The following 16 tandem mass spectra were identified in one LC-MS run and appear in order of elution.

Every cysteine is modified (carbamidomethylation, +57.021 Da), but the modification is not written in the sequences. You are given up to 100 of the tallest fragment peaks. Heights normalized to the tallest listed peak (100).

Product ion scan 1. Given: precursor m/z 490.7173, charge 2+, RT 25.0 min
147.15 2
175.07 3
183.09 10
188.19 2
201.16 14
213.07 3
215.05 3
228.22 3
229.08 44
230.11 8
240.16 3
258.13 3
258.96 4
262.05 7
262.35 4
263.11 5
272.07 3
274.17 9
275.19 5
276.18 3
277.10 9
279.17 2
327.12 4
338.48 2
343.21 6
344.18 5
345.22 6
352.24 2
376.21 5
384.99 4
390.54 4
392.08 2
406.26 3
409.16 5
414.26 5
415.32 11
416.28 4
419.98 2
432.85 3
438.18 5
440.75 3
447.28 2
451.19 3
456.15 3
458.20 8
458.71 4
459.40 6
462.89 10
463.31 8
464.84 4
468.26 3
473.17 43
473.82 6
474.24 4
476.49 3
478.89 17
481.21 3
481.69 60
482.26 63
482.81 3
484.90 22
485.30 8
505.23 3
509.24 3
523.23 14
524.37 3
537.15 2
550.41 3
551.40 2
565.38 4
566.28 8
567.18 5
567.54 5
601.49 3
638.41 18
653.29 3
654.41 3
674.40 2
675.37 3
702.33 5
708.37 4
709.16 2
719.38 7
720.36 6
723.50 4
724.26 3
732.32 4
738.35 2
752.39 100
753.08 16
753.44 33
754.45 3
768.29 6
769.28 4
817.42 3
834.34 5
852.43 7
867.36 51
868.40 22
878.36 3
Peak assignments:
- y1, 147.15
- y3, 409.16
- y4, 523.23
- y5, 638.41
- y6, 752.39
- y7, 867.36
- b2, 229.08
- b3, 343.21
- b4, 458.20
- b6, 719.38
- b7, 834.34
- y4-H2O, 505.23
- b6-NH3, 702.33
- a2, 201.16
- precursor-H2O^2, 481.69
- y4 M+1, 524.37
- y7 M+1, 868.40
Suggested sequence: IDNDNFDK 99%

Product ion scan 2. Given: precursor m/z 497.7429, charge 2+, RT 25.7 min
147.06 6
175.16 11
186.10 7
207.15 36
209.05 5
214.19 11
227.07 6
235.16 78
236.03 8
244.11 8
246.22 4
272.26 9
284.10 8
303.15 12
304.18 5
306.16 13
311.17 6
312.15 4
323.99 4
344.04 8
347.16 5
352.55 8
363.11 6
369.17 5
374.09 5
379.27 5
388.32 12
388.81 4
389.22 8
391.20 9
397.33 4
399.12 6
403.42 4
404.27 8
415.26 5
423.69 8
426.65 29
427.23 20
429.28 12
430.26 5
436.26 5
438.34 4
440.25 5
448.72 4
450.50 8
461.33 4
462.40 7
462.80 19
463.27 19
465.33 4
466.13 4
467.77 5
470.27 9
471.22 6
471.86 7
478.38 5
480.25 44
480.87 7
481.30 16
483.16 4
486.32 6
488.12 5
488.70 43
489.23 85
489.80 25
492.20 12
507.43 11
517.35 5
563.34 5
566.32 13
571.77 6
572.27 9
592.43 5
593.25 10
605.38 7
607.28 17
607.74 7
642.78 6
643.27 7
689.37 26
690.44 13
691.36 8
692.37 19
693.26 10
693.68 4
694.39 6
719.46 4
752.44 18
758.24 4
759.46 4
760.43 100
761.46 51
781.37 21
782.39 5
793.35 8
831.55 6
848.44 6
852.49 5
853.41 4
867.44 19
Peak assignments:
- y1, 147.06
- y4, 517.35
- y6, 689.37
- y7, 760.43
- b2, 235.16
- b3, 306.16
- b4, 363.11
- b7, 719.46
- b8, 848.44
- a2, 207.15
- precursor-H2O^2, 489.23
- y6 M+1, 690.44
- y7 M+1, 761.46
Suggested sequence: YAAGDQIEK 99%

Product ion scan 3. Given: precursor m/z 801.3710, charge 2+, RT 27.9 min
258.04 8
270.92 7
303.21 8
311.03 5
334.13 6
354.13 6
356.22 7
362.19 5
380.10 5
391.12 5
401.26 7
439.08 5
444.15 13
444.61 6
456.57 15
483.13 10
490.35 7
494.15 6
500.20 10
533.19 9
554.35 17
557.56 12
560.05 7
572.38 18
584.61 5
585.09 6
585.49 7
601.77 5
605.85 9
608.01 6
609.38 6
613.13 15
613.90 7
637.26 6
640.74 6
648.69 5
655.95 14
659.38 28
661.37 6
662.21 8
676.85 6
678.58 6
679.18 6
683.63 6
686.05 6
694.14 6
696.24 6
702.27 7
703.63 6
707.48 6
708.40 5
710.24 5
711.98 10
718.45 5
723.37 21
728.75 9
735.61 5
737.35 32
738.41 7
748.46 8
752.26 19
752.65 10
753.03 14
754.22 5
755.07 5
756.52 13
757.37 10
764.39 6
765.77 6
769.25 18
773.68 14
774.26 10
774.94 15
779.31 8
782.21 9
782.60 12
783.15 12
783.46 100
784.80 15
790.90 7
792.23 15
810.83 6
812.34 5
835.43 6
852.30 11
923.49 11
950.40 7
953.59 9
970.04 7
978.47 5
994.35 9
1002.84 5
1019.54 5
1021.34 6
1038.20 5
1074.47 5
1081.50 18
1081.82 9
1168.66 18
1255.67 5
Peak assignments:
- y2, 303.21
- y6, 723.37
- y7, 852.30
- y8, 923.49
- y9, 994.35
- y10, 1081.50
- y11, 1168.66
- y12, 1255.67
- b11, 950.40
- b12, 1021.34
- y3-NH3, 401.26
- y7-NH3, 835.43
- b8-H2O, 661.37
- precursor-H2O^2, 792.23
Suggested sequence: ASSTSSSAAEAAYDKR 99%

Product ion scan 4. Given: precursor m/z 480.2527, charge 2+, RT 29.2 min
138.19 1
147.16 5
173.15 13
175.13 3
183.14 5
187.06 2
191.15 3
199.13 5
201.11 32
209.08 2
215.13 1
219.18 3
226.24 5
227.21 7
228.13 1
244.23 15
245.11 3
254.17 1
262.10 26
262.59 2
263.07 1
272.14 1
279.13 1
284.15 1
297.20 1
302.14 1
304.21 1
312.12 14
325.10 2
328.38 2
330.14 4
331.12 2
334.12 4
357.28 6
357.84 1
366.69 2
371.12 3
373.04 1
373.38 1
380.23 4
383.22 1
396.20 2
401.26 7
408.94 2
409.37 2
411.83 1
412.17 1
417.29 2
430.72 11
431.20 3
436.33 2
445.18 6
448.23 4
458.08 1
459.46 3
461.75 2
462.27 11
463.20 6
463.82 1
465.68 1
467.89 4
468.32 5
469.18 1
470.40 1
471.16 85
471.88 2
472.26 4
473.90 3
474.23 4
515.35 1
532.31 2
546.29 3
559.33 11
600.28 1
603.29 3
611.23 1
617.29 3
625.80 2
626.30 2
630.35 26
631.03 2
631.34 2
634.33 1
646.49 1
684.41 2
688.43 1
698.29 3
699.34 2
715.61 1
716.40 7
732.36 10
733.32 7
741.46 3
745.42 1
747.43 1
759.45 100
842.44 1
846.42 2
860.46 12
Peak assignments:
- y1, 147.16
- y2, 244.23
- y3, 357.28
- y5, 559.33
- y6, 630.35
- y7, 759.45
- y7^2, 380.23
- y8, 860.46
- y8^2, 430.72
- b2, 201.11
- b3, 330.14
- b4, 401.26
- b6, 603.29
- b7, 716.40
- y2-H2O, 226.24
- y2-NH3, 227.21
- y7-H2O, 741.46
- b2-H2O, 183.14
- b3-H2O, 312.12
- b7-H2O, 698.29
- a2, 173.15
- precursor-H2O^2, 471.16
- b7-H2O M+1, 699.34
Suggested sequence: VTEASDLPK 99%

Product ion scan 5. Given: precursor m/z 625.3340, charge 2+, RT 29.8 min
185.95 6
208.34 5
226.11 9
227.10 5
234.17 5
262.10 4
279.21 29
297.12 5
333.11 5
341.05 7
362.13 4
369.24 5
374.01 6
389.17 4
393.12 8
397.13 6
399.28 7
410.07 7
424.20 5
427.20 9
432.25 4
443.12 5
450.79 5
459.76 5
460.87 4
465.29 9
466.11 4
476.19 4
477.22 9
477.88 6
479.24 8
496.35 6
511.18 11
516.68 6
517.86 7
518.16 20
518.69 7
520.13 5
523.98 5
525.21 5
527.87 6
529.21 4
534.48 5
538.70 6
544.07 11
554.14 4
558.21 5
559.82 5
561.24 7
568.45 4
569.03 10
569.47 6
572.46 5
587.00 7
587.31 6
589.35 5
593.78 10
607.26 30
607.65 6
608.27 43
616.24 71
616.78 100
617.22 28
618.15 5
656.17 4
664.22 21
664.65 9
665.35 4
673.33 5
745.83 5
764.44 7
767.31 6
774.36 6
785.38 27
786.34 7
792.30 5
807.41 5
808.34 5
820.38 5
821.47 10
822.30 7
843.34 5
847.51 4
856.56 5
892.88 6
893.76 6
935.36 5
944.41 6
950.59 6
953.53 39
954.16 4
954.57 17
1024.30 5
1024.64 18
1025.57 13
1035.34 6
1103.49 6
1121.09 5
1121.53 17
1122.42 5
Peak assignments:
- y2, 333.11
- y7, 785.38
- y7^2, 393.12
- y9, 953.53
- y9^2, 477.22
- y10, 1024.64
- y11, 1121.53
- b2, 226.11
- b3, 297.12
- b5, 465.29
- b9, 820.38
- b3-H2O, 279.21
- precursor-H2O^2, 616.78
- y7 M+1, 786.34
- y10 M+1, 1025.57
- y11 M+1, 1122.42
Suggested sequence: KPAPAPGSNPWK 99%

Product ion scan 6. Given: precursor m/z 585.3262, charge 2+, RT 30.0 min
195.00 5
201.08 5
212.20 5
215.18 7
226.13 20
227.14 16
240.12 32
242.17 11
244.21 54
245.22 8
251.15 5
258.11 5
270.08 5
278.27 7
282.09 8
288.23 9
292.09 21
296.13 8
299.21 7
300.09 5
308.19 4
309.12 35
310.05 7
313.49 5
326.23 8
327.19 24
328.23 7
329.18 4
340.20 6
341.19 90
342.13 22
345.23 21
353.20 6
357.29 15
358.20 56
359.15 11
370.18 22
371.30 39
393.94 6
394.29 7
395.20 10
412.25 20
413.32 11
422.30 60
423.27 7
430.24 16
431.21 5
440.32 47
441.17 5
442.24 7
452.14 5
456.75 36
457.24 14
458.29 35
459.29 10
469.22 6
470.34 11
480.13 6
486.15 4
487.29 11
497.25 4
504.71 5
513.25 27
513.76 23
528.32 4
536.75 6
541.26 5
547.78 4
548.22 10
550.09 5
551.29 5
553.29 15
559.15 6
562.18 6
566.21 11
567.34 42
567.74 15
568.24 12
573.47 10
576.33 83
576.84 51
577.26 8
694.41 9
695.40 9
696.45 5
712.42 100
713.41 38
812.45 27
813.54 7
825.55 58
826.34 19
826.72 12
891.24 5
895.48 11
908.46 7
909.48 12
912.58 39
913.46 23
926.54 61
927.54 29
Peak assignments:
- y2, 244.21
- y3, 358.20
- y4, 487.29
- y6, 712.42
- y7, 825.55
- y8, 912.58
- y8^2, 456.75
- b3, 258.11
- b4, 345.23
- b5, 458.29
- b8, 812.45
- b9, 926.54
- y2-H2O, 226.13
- y3-H2O, 340.20
- y6-H2O, 694.41
- y8-NH3, 895.48
- b3-H2O, 240.12
- b4-H2O, 327.19
- b5-H2O, 440.32
- b9-H2O, 908.46
- b9-NH3, 909.48
- precursor-H2O^2, 576.33
- y3 M+1, 359.15
- b5-H2O M+1, 441.17
- b5 M+1, 459.29
- y6 M+1, 713.41
- b8 M+1, 813.54
- y8 M+1, 913.46
- b9 M+1, 927.54
Suggested sequence: GSLSLKPENPK 99%

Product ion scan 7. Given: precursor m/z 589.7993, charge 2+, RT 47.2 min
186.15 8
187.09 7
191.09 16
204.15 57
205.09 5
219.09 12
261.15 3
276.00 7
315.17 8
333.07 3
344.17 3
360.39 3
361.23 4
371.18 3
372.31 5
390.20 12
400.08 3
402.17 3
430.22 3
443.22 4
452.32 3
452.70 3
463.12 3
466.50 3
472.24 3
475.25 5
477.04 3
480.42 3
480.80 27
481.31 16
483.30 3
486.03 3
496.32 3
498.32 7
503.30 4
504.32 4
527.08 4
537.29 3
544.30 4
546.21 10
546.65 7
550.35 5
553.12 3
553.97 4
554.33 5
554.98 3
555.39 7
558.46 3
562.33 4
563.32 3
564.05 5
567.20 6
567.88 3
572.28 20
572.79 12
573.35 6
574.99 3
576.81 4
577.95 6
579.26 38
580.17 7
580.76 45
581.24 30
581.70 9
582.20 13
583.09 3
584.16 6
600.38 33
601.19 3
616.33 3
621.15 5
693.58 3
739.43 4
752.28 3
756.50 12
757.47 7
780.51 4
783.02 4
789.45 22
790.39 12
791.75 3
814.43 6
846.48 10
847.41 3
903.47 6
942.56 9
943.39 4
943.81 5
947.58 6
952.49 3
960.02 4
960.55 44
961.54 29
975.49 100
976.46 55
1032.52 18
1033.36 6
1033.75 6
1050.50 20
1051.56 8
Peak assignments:
- y2, 204.15
- y4, 390.20
- y5, 503.30
- y6, 600.38
- y7, 756.50
- y8, 903.47
- y9, 960.55
- y9^2, 480.80
- y10^2, 546.21
- b2, 219.09
- b5, 579.26
- b7, 789.45
- b8, 846.48
- b9, 975.49
- b10, 1032.52
- y2-H2O, 186.15
- y3-H2O, 315.17
- y7-NH3, 739.43
- y9-H2O, 942.56
- b5-NH3, 562.33
- a2, 191.09
- precursor-H2O^2, 580.76
- b5 M+1, 580.17
- y6 M+1, 601.19
- y7 M+1, 757.47
- b7 M+1, 790.39
- b8 M+1, 847.41
- y9-H2O M+1, 943.39
- y9 M+1, 961.54
- b9 M+1, 976.46
- b10 M+1, 1033.36
Suggested sequence: SMGFRPLGEGK 99%

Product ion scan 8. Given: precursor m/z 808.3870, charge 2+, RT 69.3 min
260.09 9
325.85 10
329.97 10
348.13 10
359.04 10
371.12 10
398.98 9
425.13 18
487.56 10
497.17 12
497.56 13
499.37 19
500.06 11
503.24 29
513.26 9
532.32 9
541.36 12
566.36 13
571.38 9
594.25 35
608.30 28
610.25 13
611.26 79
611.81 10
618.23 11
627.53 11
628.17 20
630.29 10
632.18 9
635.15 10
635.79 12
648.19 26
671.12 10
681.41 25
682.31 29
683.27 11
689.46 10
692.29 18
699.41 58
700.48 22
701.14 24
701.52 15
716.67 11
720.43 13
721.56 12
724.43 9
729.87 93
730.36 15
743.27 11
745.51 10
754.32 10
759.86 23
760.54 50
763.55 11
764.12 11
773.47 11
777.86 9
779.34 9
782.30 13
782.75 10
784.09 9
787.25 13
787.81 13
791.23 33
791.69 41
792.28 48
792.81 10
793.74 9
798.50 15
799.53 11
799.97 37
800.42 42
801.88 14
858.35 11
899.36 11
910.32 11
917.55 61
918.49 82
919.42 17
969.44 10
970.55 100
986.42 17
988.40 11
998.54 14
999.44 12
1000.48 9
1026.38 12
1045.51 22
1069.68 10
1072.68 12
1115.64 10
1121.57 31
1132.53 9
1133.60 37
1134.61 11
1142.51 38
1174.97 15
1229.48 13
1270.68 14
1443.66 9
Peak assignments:
- y5, 618.23
- y6, 689.46
- y8, 917.55
- y9, 988.40
- y10, 1045.51
- y11, 1132.53
- b4, 371.12
- b6, 571.38
- b7, 628.17
- b8, 699.41
- b11, 998.54
- b7-H2O, 610.25
- b8 M+1, 700.48
Suggested sequence: ASPDLSGAPMASINER 90%

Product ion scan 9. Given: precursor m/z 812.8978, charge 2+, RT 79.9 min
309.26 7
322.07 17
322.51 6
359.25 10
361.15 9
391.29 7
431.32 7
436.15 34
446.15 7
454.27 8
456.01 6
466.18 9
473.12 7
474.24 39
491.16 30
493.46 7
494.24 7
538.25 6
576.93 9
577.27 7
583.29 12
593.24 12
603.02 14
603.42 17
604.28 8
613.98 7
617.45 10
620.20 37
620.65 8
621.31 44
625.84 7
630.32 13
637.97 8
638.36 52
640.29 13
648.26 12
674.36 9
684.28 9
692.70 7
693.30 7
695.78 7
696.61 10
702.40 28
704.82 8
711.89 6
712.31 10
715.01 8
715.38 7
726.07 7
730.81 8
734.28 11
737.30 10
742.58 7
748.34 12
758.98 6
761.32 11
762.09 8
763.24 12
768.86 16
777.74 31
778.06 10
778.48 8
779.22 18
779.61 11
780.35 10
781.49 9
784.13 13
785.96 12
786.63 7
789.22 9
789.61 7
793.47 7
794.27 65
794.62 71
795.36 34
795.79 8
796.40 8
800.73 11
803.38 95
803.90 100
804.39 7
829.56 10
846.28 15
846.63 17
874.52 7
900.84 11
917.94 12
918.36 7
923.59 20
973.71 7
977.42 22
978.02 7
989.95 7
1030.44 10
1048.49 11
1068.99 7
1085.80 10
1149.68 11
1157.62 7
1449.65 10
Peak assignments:
- y3, 391.29
- y6, 702.40
- y7, 789.22
- y8, 846.63
- y9, 977.42
- y10, 1048.49
- y11, 1149.68
- y13^2, 695.78
- y14^2, 777.74
- b5, 577.27
- b6, 648.26
- b7, 779.22
- b9, 923.59
- y6-H2O, 684.28
- y10-H2O, 1030.44
- b6-H2O, 630.32
- b7-H2O, 761.32
- precursor-H2O^2, 803.90
Suggested sequence: AYQLTAMGSPTLTDR 99%

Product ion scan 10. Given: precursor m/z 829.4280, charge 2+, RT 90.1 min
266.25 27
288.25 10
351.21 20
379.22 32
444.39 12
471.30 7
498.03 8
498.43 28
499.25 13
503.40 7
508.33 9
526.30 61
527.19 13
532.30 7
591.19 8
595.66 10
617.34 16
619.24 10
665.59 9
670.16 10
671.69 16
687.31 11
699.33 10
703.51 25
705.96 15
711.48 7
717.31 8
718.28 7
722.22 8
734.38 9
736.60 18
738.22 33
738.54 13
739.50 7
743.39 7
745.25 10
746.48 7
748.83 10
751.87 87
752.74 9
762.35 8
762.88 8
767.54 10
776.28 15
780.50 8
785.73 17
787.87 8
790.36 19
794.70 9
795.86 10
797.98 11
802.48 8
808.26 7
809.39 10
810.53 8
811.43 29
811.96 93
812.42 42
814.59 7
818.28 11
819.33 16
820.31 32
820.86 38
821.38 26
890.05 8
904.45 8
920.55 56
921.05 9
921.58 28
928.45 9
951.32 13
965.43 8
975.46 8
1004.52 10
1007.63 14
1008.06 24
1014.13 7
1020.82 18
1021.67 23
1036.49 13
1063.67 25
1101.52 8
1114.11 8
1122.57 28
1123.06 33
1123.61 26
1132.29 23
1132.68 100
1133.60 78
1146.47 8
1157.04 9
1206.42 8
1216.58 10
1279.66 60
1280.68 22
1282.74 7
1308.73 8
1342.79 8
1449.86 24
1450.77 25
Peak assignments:
- y8, 920.55
- y10, 1132.68
- y11, 1279.66
- y13, 1449.86
- b3, 266.25
- b4, 379.22
- b5, 526.30
- b7, 738.22
- b10, 1063.67
- b10^2, 532.30
- b5-H2O, 508.33
- a4, 351.21
- a5, 498.43
- precursor-H2O^2, 820.86
- b5 M+1, 527.19
- y10 M+1, 1133.60
- y11 M+1, 1280.68
- y13 M+1, 1450.77
Suggested sequence: AHGLFPDPEVALTYK 90%

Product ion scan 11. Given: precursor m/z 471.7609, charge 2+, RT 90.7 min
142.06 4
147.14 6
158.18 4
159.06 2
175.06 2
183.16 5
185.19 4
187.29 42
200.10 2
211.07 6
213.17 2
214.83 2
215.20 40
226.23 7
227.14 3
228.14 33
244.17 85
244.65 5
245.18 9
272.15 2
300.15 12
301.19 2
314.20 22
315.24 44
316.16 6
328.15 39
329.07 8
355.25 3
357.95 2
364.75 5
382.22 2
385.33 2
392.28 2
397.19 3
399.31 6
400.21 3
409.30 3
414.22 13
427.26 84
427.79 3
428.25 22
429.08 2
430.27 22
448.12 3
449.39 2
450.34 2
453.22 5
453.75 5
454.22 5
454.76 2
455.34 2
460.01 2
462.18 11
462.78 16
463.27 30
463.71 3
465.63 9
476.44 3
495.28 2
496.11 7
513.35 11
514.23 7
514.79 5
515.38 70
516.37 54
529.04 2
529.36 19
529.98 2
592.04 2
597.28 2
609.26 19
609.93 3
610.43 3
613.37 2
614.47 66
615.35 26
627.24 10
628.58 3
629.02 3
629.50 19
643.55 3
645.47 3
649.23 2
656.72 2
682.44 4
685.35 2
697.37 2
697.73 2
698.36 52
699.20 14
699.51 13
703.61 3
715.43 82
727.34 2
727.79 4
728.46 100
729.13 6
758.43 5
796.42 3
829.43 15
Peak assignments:
- y1, 147.14
- y2, 244.17
- y3, 430.27
- y4, 529.36
- y5, 715.43
- y6, 829.43
- b2, 228.14
- b3, 414.22
- b4, 513.35
- b6, 796.42
- b2-NH3, 211.07
- b3-NH3, 397.19
- b4-H2O, 495.28
- b5-NH3, 682.44
- a2, 200.10
- precursor-H2O^2, 462.78
Suggested sequence: INWVWPK 99%

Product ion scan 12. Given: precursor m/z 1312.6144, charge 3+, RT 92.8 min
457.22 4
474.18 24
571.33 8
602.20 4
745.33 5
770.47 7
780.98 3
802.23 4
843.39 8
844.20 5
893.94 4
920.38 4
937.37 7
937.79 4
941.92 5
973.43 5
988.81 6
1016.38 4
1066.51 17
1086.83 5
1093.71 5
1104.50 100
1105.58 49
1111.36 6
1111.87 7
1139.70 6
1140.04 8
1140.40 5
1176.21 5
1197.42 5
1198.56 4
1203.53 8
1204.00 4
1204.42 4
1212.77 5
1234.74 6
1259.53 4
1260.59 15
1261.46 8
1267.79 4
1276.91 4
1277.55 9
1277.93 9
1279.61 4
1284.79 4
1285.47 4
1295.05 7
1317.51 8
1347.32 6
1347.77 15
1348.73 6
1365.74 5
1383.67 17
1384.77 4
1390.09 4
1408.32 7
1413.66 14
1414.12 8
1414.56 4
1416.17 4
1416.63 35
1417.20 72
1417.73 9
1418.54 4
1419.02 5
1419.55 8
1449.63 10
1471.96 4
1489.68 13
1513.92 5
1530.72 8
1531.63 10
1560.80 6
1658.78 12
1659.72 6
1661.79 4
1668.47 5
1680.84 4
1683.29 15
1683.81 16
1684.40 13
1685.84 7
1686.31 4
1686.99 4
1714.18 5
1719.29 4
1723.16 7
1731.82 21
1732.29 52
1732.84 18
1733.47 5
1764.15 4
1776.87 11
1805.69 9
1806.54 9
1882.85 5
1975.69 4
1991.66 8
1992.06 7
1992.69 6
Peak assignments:
- y5, 474.18
- y6, 602.20
- y12, 1104.50
- y13, 1260.59
- y14, 1347.77
- y16, 1489.68
- y16^2, 745.33
- y18, 1685.84
- y18^2, 843.39
- y19^2, 893.94
- y20^2, 937.37
- y24^2, 1139.70
- y25^2, 1203.53
- y26^2, 1277.55
- y29^2, 1413.66
- y30^2, 1449.63
- y34^2, 1683.29
- y38^2, 1882.85
- b6, 571.33
- b12, 1197.42
- b14, 1383.67
- b15, 1530.72
- b17, 1805.69
- b25^2, 1259.53
- b26^2, 1295.05
- b28^2, 1416.63
- b35^2, 1732.29
- y23^2 or b21-H2O^2, 1066.51
- b16 or b34-H2O^2, 1658.78
- y12 M+1, 1105.58
- b12 M+1, 1198.56
- y13 M+1, 1261.46
- y14 M+1, 1348.73
- b14 M+1, 1384.77
- b17 M+1, 1806.54
Suggested sequence: GNNVDAPDQQASSVFQFGEASTPVAASRPPPPGGQPPSSS 99%

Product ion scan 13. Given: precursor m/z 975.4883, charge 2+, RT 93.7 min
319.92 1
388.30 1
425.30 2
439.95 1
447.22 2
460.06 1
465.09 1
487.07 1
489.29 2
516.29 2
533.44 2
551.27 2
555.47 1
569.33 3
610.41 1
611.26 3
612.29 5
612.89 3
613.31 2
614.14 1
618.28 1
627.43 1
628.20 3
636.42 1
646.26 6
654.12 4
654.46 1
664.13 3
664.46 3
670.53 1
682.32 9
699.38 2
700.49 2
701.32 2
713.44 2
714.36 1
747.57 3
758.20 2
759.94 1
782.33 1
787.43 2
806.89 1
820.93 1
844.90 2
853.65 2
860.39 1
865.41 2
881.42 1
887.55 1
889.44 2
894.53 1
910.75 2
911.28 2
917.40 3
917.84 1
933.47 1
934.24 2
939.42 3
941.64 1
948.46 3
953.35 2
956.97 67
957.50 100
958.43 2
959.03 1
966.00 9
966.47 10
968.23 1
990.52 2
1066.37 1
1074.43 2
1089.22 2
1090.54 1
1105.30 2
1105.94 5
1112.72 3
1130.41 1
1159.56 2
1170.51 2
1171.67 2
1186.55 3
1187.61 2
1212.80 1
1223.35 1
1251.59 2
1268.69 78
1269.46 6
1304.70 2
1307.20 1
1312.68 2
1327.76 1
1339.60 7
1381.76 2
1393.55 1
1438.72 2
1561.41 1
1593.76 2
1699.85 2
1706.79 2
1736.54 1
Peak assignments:
- y12, 1268.69
- y13, 1381.76
- b6, 569.33
- b7, 682.32
- b16, 1593.76
- y12-NH3, 1251.59
- b7-H2O, 664.46
- a9, 865.41
- precursor-H2O^2, 966.47
Suggested sequence: SSYSSGIPNSNSVLAELPK 99%

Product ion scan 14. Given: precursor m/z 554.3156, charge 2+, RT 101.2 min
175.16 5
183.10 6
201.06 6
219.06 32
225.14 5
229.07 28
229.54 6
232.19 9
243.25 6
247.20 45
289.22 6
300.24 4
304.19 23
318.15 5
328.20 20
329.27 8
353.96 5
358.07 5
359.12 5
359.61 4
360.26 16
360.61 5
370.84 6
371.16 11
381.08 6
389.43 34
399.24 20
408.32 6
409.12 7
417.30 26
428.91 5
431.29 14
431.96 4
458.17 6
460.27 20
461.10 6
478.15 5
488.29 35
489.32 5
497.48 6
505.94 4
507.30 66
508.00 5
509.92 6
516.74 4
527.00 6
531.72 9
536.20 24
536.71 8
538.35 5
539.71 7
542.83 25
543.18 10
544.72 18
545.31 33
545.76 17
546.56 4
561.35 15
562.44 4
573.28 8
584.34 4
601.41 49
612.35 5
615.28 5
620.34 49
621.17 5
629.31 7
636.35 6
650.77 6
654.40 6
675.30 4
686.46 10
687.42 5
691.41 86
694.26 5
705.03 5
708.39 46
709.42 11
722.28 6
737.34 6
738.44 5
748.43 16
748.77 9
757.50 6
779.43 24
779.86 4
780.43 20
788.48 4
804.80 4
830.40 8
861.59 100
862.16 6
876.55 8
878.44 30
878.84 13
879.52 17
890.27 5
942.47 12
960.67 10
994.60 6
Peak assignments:
- y1, 175.16
- y2, 232.19
- y3, 360.26
- y4, 507.30
- y5, 620.34
- y6, 691.41
- y8, 861.59
- y8^2, 431.29
- y9, 960.67
- b2, 247.20
- b3, 304.19
- b4, 417.30
- b5, 488.29
- b6, 601.41
- b7, 748.43
- b8, 876.55
- b2-H2O, 229.07
- b4-H2O, 399.24
- a2, 219.06
- precursor-H2O^2, 545.31
- y5 M+1, 621.17
Suggested sequence: FVGLALFQGR 99%

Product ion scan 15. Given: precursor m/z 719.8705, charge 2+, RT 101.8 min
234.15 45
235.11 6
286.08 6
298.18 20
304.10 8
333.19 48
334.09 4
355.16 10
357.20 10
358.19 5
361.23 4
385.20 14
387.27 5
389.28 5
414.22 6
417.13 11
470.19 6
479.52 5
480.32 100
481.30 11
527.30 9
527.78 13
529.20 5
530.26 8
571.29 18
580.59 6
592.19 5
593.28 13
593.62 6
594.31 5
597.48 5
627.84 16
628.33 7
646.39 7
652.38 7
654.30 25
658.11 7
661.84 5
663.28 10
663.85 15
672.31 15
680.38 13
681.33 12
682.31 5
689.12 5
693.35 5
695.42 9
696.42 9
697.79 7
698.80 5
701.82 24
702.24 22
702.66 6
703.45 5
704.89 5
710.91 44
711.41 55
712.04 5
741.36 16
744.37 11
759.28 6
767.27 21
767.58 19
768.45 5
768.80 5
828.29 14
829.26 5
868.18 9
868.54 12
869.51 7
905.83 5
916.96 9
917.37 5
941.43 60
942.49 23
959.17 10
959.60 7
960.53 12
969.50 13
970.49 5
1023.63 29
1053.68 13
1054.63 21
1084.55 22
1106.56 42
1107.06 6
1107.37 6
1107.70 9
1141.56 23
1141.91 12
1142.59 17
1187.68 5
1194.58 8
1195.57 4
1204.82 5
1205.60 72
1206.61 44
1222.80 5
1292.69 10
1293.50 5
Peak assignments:
- y2, 234.15
- y3, 333.19
- y4, 480.32
- y5, 593.28
- y6, 680.38
- y7, 767.58
- y8, 868.54
- y9, 969.50
- y10, 1084.55
- y11, 1141.56
- y12^2, 627.84
- b3, 298.18
- b4, 355.16
- b5, 470.19
- b6, 571.29
- b7, 672.31
- b8, 759.28
- b10, 959.60
- b11, 1106.56
- b12, 1205.60
- b13, 1292.69
- b7-H2O, 654.30
- b8-H2O, 741.36
- b9-H2O, 828.29
- b10-H2O, 941.43
- b12-H2O, 1187.68
- y13^2 or y6-NH3, 663.28
- precursor-H2O^2, 710.91
- y4 M+1, 481.30
- y7 M+1, 768.45
- b9-H2O M+1, 829.26
- y8 M+1, 869.51
- b10-H2O M+1, 942.49
- y9 M+1, 970.49
- b12 M+1, 1206.61
- b13 M+1, 1293.50
Suggested sequence: (ac)-AALGDTTSSLFVSK 99%

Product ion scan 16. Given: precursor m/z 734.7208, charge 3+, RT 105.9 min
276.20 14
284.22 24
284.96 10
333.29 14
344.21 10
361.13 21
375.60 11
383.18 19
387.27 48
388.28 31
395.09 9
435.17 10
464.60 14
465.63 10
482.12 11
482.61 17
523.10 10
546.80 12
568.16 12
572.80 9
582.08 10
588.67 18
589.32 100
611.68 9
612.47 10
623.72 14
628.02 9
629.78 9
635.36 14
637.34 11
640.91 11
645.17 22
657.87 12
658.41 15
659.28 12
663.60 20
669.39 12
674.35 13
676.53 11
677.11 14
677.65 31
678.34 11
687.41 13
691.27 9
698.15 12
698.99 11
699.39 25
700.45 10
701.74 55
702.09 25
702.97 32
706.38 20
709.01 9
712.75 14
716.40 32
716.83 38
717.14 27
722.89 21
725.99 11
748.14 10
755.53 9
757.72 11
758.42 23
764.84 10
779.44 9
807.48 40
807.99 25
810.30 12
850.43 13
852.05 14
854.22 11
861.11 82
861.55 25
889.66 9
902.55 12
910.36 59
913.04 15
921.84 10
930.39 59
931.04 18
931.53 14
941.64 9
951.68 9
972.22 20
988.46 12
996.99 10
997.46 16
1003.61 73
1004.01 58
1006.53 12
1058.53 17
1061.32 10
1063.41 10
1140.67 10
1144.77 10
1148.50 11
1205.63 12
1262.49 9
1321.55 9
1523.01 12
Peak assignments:
- y5, 589.32
- y8, 930.39
- y9, 1058.53
- y10, 1205.63
- y11, 1262.49
- y15^2, 861.11
- y16^2, 910.36
- y18^2, 1003.61
- y19^3, 701.74
- b4, 383.18
- b5, 482.12
- b10, 997.46
- b11, 1144.77
- b11^2, 572.80
- b15^2, 807.48
Suggested sequence: VPGEVPTFLGFKPEDPAVFR 90%

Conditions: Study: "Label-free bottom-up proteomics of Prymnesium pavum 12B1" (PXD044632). The sample under study is from Prymnesium parvum. Sample details: strain: 12B1; material: lyophilized cell pellet; extract: tryptic peptides (urea/SDS lysate). Proteins were cut into peptides with trypsin. The instrument was Orbitrap Fusion, and the fragmentation method was CID. Fragments were measured at unit resolution, so match them within 0.5 m/z.